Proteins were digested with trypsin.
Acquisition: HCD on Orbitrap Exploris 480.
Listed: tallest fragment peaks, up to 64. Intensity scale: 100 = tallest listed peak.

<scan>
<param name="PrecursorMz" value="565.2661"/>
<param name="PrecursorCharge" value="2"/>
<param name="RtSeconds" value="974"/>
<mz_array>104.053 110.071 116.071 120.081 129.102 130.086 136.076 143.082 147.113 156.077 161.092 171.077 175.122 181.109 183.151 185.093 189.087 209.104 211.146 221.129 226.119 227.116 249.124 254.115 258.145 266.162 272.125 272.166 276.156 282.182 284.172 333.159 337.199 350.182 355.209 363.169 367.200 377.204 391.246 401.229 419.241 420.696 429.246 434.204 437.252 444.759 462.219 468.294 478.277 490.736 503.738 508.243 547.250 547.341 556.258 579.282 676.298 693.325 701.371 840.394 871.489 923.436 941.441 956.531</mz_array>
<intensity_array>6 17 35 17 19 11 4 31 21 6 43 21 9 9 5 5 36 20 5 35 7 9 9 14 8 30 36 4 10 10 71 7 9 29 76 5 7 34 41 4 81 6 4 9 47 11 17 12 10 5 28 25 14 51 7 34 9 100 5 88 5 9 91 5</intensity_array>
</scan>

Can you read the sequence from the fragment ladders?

The precursor has m/z 565.2661 and charge 2+, which gives a neutral mass of 1128.518 Da.

y series, C-terminal end first, starting from the mass of water plus a proton (19.018):
y1 147.113: +128.095 = K
y2 276.156: +129.043 = E
y3 377.204: +101.048 = T
y4 508.243: +131.039 = M
y5 579.282: +71.039 = A
y6 693.325: +114.043 = N
y7 840.394: +147.069 = F
y8 941.441: +101.047 = T
Last y ion to whole peptide (MH+): 188.08 = maybe S + T; order not shown

That gives (188.08 Da)TFNAMTEK; these steps do not settle the rest.

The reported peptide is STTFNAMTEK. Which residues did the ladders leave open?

- ST: calculated 188.080, observed 188.08
The peptide's calculated mass is 1128.512 Da.

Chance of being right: 99%
Identified fragments: [(104.053, "immonium M"), (120.081, "immonium F"), (129.102, "y1-18"), (130.086, "y1-17"), (147.113, "y1"), (161.092, "a2"), (171.077, "b2-18"), (189.087, "b2"), (221.129, "internal TF-28"), (249.124, "internal TF"), (258.145, "y2-18"), (272.125, "b3-18"), (276.156, "y2"), (333.159, "internal FNA"), (363.169, "internal TFN"), (377.204, "y3"), (420.696, "y7^2"), (434.204, "internal TFNA"), (462.219, "y8-18^2"), (508.243, "y4"), (556.258, "precursor-18^2"), (579.282, "y5"), (676.298, "y6-17"), (693.325, "y6"), (840.394, "y7"), (923.436, "y8-18"), (941.441, "y8")]